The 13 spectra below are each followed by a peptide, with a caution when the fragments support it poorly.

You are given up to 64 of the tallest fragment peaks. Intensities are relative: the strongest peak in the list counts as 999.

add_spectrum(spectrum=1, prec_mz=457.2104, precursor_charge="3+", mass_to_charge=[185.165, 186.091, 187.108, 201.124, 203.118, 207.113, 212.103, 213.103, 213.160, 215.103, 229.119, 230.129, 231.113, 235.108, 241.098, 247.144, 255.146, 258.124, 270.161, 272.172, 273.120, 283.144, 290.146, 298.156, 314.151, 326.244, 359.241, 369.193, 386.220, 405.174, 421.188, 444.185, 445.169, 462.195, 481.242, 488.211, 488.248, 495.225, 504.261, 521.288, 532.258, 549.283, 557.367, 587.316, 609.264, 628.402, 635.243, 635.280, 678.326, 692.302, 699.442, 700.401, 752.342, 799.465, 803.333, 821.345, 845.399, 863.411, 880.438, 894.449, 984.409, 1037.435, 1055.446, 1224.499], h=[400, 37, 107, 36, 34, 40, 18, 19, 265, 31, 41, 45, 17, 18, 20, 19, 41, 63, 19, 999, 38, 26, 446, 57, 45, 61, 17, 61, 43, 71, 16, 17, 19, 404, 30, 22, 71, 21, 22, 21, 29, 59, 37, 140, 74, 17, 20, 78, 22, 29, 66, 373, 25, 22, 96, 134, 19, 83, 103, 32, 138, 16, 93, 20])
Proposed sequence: KWAYET[Dehydrated]FGDDR (0.90)
Error: -0.4 ppm
Intensity explained: 35%
Source protein: Acetyl-CoA carboxylase (ACC1, Q00955)
Fragment annotation:
273.120,y2-NH3
290.146,y2
298.156,b2-NH3
369.193,b3-NH3
386.220,b3
405.174,y3
421.188,WAY internal
444.185,y4-H2O
445.169,y4-NH3
462.195,y4
521.288,a4
532.258,b4-NH3
549.283,b4
609.264,y5
678.326,b5
692.302,y6
803.333,y7-H2O
821.345,y7
984.409,y8
1037.435,y9-H2O
1055.446,y9
1224.499,y10-NH3

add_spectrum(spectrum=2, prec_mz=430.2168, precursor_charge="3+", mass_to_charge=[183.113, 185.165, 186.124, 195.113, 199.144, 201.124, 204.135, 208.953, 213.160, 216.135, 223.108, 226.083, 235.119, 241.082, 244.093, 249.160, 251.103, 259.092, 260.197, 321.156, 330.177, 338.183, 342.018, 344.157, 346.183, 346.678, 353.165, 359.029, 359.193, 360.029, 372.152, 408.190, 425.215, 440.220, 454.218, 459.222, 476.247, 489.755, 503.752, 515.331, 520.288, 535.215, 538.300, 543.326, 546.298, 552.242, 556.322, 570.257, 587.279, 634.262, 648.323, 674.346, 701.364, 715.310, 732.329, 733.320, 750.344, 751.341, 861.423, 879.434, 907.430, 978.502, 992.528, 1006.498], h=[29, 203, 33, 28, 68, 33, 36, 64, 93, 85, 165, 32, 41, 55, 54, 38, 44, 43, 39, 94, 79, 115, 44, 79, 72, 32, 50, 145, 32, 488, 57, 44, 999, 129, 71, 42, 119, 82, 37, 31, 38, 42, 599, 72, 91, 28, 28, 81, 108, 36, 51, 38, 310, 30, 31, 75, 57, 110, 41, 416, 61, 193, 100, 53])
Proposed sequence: SKNEQYLSYR via the M+1 peak (0.99)
Intensity explained: 50%
Source protein: Protein MLP1 (MLP1, Q02455)
Fragment annotation:
183.113,LS-H2O internal
201.124,LS internal
216.135,b2
223.108,SY-CO internal
226.083,NE-H2O internal
244.093,NE internal
251.103,SY internal
321.156,y2-NH3
330.177,b3
338.183,y2
372.152,NEQ internal
408.190,y3-NH3
425.215,y3
459.222,b4
520.288,y4-H2O
535.215,NEQY internal
538.300,y4
570.257,b5-NH3
587.279,b5
701.364,y5
732.329,b6-H2O
733.320,b6-NH3
750.344,b6
751.341,b6 iso1

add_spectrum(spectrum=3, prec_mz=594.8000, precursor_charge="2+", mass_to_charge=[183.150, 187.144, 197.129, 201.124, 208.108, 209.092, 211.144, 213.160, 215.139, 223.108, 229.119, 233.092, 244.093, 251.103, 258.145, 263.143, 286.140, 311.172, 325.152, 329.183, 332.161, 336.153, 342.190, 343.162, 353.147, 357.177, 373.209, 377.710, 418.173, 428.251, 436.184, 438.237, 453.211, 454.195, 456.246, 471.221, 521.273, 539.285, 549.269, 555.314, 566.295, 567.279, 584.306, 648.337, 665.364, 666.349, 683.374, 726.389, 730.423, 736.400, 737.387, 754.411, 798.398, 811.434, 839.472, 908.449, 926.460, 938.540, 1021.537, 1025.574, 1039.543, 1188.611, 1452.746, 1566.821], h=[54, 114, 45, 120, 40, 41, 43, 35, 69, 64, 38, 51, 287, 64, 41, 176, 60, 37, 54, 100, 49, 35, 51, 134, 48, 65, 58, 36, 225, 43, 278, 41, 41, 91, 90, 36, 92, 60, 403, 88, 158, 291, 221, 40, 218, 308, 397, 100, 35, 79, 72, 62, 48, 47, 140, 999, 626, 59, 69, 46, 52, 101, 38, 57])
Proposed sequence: QPGSTIVAGDIM (0.99)
Error: -0.1 ppm
Intensity explained: 67%
Source protein: Acetyl-CoA carboxylase (ACC1, Q00955)
Fragment annotation:
187.144,TI-CO internal
197.129,TI-H2O internal
201.124,DI-CO internal
208.108,b2-H2O
209.092,b2-NH3
213.160,IV internal
215.139,TI internal
229.119,DI internal
244.093,AGD internal
263.143,y2
286.140,GDI internal
343.162,PGST internal
353.147,b4-NH3
357.177,AGDI internal
453.211,b5-H2O
454.195,b5-NH3
456.246,PGSTI internal
471.221,b5
555.314,PGSTIV internal
566.295,b6-H2O
567.279,b6-NH3
584.306,b6
665.364,b7-H2O
666.349,b7-NH3
683.374,b7
736.400,b8-H2O
737.387,b8-NH3
754.411,b8
811.434,b9
908.449,b10-H2O
926.460,b10
1021.537,b11-H2O
1039.543,b11

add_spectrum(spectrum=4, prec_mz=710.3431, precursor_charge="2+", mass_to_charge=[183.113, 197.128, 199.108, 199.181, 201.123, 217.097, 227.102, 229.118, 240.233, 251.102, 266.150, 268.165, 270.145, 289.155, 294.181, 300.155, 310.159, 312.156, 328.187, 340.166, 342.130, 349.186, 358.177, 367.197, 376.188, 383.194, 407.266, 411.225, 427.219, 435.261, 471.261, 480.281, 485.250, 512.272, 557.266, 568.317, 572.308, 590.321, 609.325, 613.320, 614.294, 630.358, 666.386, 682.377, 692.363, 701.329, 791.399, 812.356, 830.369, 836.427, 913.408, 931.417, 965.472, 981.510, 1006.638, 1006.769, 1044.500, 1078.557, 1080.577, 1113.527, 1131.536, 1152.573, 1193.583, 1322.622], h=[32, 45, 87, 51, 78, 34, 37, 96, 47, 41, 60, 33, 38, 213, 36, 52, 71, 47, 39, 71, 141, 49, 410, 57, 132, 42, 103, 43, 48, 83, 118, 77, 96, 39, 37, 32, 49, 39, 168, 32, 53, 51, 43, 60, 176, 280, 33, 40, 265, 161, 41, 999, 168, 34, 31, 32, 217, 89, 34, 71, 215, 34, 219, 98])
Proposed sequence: [Formyl]-LFSLTESEFYR (0.85)
Error: -0.1 ppm
Intensity explained: 53%
Source protein: ARF guanine-nucleotide exchange factor 2 (GEA2, P39993)
Fragment annotation:
183.113,SL-H2O internal
201.123,SL internal
289.155,b2
358.177,b3-H2O
376.188,b3
471.261,b4-H2O
485.250,y3
557.266,y9-H2O^2
572.308,b5-H2O
590.321,b5
614.294,y4
701.329,y5
812.356,y6-H2O
830.369,y6
913.408,y7-H2O
931.417,y7
1044.500,y8
1113.527,y9-H2O
1131.536,y9

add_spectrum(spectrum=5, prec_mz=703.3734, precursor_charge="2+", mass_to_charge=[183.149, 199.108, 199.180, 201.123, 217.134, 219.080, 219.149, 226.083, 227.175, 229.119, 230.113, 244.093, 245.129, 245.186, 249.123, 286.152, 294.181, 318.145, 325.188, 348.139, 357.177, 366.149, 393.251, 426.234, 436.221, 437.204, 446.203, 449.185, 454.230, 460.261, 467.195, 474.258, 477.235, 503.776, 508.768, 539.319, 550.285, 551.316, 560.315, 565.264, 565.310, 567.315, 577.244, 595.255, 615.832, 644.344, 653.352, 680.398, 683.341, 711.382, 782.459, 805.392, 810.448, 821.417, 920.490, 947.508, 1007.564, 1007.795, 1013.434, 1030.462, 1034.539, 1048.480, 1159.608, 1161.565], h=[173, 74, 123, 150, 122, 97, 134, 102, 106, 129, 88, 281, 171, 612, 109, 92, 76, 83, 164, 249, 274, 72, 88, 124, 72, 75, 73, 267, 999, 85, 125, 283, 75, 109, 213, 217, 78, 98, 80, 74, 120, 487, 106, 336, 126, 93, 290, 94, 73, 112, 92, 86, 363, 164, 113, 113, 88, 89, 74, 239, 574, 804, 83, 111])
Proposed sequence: MSFTQPINEILI (0.99)
Error: -0.0 ppm
Intensity explained: 46%
Source protein: Nucleoporin NUP82 (NUP82, P40368)
Fragment annotation:
219.080,b2
227.175,y2-H2O
245.186,y2
325.188,PIN internal
348.139,b3-H2O
357.177,INE internal
366.149,b3
449.185,b4-H2O
454.230,PINE internal
467.195,b4
567.315,PINEI internal
577.244,b5-H2O
595.255,b5
680.398,PINEIL internal
805.392,b7
1030.462,b9-H2O
1048.480,b9
1161.565,b10

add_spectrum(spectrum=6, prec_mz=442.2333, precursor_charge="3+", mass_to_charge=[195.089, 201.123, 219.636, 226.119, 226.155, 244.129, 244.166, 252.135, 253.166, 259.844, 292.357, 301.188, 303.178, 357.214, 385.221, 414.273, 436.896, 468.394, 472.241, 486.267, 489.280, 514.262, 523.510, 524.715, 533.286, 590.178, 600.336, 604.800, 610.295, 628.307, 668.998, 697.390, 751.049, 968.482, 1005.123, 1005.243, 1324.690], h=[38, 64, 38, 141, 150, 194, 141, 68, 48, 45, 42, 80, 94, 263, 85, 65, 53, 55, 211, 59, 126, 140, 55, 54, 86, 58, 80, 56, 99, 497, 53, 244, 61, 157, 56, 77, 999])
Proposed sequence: LRDENPKDLD[Dehydrated]K (0.90)
Error: -0.2 ppm
Intensity explained: 70%
Source protein: Acetyl-CoA carboxylase (ACC1, Q00955)
Fragment annotation:
226.119,y2-H2O
226.155,PK internal
244.129,y2
253.166,b2-NH3
357.214,y3
385.221,b3
472.241,y4
486.267,a4
514.262,b4
600.336,y5
610.295,b5-H2O
628.307,b5
697.390,y6
968.482,b8
1324.690,precursor

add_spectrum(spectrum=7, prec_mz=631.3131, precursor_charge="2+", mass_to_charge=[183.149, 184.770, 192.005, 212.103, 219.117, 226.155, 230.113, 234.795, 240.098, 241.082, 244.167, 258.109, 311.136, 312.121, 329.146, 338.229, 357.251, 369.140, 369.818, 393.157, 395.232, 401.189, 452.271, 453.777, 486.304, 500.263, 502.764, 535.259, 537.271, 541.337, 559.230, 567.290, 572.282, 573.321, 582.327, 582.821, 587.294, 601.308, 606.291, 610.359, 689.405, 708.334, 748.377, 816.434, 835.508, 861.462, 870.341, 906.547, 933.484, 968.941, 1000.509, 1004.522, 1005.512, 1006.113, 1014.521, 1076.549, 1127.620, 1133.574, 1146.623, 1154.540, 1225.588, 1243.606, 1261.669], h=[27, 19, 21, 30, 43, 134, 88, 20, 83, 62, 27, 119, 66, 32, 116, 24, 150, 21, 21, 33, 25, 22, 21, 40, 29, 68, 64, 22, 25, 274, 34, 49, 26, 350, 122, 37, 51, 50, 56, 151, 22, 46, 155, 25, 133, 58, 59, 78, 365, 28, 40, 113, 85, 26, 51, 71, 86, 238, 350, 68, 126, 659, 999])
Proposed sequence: QEAPKS[Phospho]PSPLK (0.99)
Error: +0.1 ppm
Intensity explained: 38%
Source protein: Coronin-like protein (CRN1, Q06440)
Fragment annotation:
230.113,a2
240.098,b2-H2O
241.082,b2-NH3
258.109,b2
311.136,b3-H2O
312.121,b3-NH3
329.146,b3
357.251,y3
393.157,PKS[Phospho] internal
395.232,PSPL internal
453.777,y9-H3PO4^2
502.764,y9^2
537.271,b5-NH3
541.337,y5
567.290,y10^2
582.327,precursor-H3PO4^2
610.359,y6-H3PO4
708.334,y6
835.508,y8-H3PO4
906.547,y9-H3PO4
933.484,y8
1004.522,y9
1133.574,y10

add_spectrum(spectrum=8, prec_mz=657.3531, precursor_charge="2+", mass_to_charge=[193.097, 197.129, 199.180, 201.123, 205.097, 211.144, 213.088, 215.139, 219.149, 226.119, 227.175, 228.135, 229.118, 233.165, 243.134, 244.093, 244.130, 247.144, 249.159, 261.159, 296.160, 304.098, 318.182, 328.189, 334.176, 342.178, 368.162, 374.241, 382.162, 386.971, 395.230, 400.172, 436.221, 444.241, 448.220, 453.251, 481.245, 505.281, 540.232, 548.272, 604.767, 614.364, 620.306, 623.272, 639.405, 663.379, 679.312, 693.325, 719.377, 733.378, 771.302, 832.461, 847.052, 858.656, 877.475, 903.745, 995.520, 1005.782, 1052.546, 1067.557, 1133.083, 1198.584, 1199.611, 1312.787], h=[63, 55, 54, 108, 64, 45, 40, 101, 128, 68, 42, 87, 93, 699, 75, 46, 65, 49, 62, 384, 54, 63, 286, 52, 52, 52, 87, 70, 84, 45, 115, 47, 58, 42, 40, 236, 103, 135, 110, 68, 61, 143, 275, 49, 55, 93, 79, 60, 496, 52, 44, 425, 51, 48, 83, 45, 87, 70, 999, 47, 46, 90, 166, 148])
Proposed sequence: LFGYIVDMINK via the M+1 peak (0.99)
Intensity explained: 61%
Source protein: Myosin-1 (MYO1, P08964)
Fragment annotation:
205.097,FG internal
228.135,IN internal
233.165,a2
244.130,y2-NH3
261.159,b2
318.182,b3
328.189,IVD internal
334.176,GYI internal
368.162,FGY internal
374.241,y3
453.251,a4
481.245,b4
505.281,y4
620.306,y5
719.377,y6
832.461,y7
995.520,y8
1052.546,b9
1199.611,y10

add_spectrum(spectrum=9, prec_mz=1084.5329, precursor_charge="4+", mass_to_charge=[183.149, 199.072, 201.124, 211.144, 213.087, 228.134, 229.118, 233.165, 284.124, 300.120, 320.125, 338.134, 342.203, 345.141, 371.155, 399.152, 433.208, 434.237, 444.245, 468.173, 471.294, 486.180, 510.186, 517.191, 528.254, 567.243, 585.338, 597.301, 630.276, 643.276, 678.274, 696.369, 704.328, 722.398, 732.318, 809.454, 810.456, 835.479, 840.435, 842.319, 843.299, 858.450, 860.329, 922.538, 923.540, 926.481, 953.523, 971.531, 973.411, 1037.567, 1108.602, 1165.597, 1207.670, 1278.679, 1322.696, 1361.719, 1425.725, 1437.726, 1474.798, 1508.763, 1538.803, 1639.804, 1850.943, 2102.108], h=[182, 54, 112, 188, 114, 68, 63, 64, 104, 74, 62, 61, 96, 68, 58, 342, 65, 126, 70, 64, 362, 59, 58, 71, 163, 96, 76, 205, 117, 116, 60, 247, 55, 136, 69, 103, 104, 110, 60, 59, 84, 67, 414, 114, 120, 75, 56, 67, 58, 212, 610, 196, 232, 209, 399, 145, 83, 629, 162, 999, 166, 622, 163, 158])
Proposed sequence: ISDNAEDDISTVQPDADSVFILSYSIIM[Oxidation]LNTDLHNPQVK via the M+1 peak (0.85) / ISDNAEDDISTVQ[Deamidated]PDADSVFILSYSIIM[Oxidation]LNTDLHNPQVK (0.05)
The 1 Da shift has two readings: isotope or deamidation.
Intensity explained: 31%
Source protein: ARF guanine-nucleotide exchange factor 2 (GEA2, P39993)
Fragment annotation (first sequence):
201.124,b2
284.124,PDA internal
320.125,SYS-H2O internal
338.134,SYS internal
399.152,PDAD internal
471.294,y4
585.338,y5
630.276,b6
722.398,y6
835.479,y7
842.319,b8-H2O
843.299,b8-NH3
860.329,b8
973.411,b9
1165.597,y10
1278.679,y11
1361.719,y12-CH4SO
1425.725,y12
1474.798,y13-CH4SO
1538.803,y13
2102.108,y18

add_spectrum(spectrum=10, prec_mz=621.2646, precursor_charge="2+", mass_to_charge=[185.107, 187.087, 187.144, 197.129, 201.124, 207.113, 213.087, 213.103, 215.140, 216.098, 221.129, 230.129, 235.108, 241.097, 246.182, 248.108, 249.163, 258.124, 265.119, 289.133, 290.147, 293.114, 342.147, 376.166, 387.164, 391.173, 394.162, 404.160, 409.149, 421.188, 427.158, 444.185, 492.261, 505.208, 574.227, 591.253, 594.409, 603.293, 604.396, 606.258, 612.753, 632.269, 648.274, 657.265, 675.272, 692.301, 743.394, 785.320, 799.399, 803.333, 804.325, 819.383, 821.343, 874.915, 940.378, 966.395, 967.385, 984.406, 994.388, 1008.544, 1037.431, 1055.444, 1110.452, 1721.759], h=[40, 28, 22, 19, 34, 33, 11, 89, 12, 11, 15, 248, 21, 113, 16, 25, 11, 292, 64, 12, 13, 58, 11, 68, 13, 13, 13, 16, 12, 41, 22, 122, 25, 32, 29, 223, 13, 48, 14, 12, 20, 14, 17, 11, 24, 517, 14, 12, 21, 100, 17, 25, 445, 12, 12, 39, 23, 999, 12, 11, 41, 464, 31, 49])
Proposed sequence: WAYETFGD[Dehydrated]DR (0.85)
Error: -0.2 ppm
Intensity explained: 80%
Source protein: Acetyl-CoA carboxylase (ACC1, Q00955)
Fragment annotation:
207.113,AY-CO internal
230.129,a2
235.108,AY internal
258.124,b2
265.119,YE-CO internal
290.147,y2
293.114,YE internal
387.164,y3
394.162,YET internal
421.188,b3
427.158,y4-NH3
444.185,y4
574.227,y5-NH3
591.253,y5
612.753,precursor-NH3^2
675.272,y6-NH3
692.301,y6
803.333,y7-H2O
804.325,y7-NH3
821.343,y7
966.395,y8-H2O
967.385,y8-NH3
984.406,y8
1037.431,y9-H2O
1055.444,y9

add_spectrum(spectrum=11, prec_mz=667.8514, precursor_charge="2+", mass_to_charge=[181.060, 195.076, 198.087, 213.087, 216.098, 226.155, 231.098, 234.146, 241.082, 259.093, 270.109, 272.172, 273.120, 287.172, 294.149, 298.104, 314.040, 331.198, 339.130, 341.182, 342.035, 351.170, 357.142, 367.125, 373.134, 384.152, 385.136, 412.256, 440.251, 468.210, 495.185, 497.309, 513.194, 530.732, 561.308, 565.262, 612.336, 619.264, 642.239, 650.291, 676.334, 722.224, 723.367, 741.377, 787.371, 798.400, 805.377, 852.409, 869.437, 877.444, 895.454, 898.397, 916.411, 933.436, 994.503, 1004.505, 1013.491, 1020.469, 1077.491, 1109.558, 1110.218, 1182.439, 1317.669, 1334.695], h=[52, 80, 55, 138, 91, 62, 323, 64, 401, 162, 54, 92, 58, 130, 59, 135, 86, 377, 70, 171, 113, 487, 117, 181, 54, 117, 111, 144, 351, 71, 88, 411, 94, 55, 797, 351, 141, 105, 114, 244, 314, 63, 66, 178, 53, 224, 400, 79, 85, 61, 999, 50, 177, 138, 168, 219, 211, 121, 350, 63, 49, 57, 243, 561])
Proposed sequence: unknown

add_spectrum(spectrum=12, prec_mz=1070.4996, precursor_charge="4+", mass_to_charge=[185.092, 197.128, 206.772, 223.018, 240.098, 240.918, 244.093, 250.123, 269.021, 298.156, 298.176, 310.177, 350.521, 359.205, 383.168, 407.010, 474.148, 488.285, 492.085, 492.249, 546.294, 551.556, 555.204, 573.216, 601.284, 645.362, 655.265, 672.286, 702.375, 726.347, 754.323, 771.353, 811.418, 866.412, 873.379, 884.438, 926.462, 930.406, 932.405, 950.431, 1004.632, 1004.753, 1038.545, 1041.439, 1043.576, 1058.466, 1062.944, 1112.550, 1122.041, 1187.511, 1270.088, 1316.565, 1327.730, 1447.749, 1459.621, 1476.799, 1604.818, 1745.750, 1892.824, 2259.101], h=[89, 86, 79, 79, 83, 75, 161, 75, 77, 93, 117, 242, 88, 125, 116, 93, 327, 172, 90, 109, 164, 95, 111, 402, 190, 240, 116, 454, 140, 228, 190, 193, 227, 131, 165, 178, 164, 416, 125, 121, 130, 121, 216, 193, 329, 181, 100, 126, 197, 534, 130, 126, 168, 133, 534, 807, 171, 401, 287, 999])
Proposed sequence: NEDDVVVLTGEAEIEQPVTTFVFTGQGSQEQGM[Oxidation]GMDLYK via the M+1 peak (0.80) / NEDDVVVLTGEAEIEQ[Deamidated]PVTTFVFTGQGSQEQGM[Oxidation]GMDLYK (0.05)
The 1 Da shift has two readings: isotope or deamidation.
Source protein: Fatty acid synthase subunit beta (FAS1, P07149)
Fragment annotation (first sequence):
197.128,PV internal
244.093,b2
298.176,PVT internal
310.177,y2
474.148,b4
546.294,PVTTF internal
555.204,b5-H2O
573.216,b5
645.362,PVTTFV internal
672.286,b6
726.347,y6
754.323,b7-NH3
771.353,b7
866.412,y8-CH4SO
873.379,y7
884.438,b8
930.406,y8
1041.439,y9-NH3
1058.466,y9
1187.511,y10
1459.621,y13
1745.750,y16
1892.824,y17

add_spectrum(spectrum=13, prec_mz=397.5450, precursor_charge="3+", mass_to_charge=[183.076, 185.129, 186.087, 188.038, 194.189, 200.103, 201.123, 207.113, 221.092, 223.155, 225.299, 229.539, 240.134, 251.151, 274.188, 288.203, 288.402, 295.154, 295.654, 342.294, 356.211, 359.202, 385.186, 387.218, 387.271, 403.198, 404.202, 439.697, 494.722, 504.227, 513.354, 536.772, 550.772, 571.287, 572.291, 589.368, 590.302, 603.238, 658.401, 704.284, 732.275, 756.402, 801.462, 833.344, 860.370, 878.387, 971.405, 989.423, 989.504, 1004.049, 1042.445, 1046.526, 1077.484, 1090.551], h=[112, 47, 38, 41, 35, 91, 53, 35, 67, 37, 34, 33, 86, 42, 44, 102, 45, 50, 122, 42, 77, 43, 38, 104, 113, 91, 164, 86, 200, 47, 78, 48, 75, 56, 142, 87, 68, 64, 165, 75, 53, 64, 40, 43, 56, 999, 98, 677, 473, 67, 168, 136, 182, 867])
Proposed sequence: VTSEDRDLVR via the M+1 peak (0.99)
Intensity explained: 28%
Source protein: SIT4-associating protein SAP185 (SAP185, P40856)
Fragment annotation:
201.123,b2
274.188,y2
387.218,y6^2
387.271,y3
536.772,y9-H2O^2
658.401,y5
756.402,y6-NH3
989.504,y8
1090.551,y9

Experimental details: The sample was sourced from Saccharomyces cerevisiae. Proteins were subjected to digestion with trypsin. Tandem mass spectra were obtained on Orbitrap Fusion Lumos. Multiply charged fragments may be listed at their singly charged m/z, since the data were charge-deconvoluted.